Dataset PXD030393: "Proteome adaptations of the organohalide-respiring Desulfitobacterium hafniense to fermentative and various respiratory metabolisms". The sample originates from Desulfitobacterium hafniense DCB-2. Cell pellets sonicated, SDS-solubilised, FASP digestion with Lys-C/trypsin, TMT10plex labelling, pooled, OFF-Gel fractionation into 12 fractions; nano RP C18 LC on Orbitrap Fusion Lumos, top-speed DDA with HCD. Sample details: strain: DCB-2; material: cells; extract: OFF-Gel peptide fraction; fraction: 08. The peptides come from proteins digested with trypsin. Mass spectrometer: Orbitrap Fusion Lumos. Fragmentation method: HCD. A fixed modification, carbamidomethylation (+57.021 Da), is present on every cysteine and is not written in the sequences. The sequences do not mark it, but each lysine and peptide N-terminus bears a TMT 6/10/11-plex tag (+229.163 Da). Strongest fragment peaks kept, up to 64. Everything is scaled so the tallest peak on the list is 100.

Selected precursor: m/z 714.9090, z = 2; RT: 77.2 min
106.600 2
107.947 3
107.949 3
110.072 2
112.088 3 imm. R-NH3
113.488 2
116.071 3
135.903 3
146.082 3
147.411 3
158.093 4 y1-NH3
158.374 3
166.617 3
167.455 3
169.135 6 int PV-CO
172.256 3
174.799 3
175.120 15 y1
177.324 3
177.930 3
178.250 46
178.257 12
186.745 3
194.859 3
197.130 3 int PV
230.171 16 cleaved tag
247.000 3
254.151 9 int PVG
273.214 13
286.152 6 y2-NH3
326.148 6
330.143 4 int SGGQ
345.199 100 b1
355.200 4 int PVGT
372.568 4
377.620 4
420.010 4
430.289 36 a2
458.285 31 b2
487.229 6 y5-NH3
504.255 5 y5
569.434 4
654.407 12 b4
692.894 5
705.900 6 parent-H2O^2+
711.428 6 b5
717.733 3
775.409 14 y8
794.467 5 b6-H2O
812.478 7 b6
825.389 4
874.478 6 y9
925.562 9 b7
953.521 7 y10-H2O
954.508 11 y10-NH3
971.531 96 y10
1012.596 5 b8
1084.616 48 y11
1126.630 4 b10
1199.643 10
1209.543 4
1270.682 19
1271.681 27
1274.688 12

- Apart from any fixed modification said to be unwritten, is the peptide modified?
  The answer is no.

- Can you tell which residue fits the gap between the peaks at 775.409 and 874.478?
  A gap of 99.069 fits valine (V), residue mass 99.068.

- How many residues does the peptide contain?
  Its length is 12 residues.

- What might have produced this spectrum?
  1) DIPVGTLSGGQR - 99%

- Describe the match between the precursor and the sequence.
  Calculated m/z 714.9040 implies an error of +6.9 ppm.

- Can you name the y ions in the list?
  y1, y5, y8, y9, y10 and y11.